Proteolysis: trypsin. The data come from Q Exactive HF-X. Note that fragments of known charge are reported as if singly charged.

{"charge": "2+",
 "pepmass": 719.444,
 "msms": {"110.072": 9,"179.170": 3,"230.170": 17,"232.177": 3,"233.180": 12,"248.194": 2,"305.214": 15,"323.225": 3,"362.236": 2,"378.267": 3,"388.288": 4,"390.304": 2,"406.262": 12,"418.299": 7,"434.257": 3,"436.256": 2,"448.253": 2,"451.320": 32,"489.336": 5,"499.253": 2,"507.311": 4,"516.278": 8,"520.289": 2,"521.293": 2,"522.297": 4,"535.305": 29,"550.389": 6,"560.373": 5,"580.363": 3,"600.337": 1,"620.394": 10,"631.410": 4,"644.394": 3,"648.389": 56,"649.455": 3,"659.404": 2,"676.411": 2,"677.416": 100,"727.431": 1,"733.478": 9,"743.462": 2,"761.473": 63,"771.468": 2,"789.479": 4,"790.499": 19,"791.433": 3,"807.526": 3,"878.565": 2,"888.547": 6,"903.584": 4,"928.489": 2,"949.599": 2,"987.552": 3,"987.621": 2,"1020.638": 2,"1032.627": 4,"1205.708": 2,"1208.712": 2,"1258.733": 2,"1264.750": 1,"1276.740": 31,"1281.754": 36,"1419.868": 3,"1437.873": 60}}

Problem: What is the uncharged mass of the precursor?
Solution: Evaluating 2 × (m/z − 1.00728) gives 1436.873 Da.

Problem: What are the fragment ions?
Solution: 677.42 (y3), 761.47 (b4), 1437.87 (precursor), 648.39 (b3), 451.32 (y1), 535.31 (b2), 790.50 (y4), 305.21 (whole tag), 406.26 (b1), 620.39 (a3), 733.48 (a4), 903.58 (y5), 507.31 (a2), 1032.63 (y6), 580.36 (y2), 378.27 (a1), 743.46 (b4-H2O), 659.40 (y3-H2O)

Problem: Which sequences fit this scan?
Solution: [+304.2071]-TELLPEK[+304.2071] - 0.99

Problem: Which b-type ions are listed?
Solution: b1, b2, b3 and b4.

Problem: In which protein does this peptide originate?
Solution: Inter-alpha-trypsin inhibitor heavy chain H4 isoform X1 (LOC103060470, A0A9F5J9C9), residues 364 to 370.

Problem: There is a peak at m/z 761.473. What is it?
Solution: m/z 761.473 is due to b4, that is, the first 4 residues (TELL), charge 1+.

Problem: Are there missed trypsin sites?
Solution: No missed cleavages.